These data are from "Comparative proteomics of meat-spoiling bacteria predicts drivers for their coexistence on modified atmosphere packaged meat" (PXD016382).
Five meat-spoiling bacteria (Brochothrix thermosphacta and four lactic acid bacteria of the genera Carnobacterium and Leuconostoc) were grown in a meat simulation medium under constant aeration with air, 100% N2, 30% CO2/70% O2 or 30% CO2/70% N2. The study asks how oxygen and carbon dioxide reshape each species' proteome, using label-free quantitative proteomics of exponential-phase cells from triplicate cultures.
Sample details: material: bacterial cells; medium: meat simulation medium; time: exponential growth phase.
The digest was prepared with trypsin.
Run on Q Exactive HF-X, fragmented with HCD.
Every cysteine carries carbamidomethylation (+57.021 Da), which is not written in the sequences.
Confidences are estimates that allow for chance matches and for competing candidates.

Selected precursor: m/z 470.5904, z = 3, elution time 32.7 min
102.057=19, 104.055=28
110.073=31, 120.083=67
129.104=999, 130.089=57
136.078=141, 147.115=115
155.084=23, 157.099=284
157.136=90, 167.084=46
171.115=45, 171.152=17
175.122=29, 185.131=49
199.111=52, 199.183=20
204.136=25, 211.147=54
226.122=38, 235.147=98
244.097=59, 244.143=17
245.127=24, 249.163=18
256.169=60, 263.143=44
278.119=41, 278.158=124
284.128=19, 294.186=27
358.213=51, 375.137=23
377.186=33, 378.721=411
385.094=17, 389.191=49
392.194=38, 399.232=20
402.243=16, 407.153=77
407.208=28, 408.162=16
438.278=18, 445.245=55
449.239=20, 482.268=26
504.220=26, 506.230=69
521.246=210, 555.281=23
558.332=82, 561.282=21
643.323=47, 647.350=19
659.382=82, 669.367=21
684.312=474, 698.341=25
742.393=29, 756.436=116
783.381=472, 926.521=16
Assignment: PGETVALVGHTGSGK (prob. 90%)
Modified residues: none
Precursor error: +13.0 ppm
Explained intensity: 26%
Precursor neutral mass: 1408.749 Da
Fragment annotation:
  129.104 y1-H2O
  147.115 y1
  130.089 y1-NH3
  643.323 y7
  110.073 imm. H
  742.393 y8
  204.136 y2
  155.084 b2
  555.281 b6
  449.239 y5
  284.128 b3
  102.057 imm. E
  926.521 y10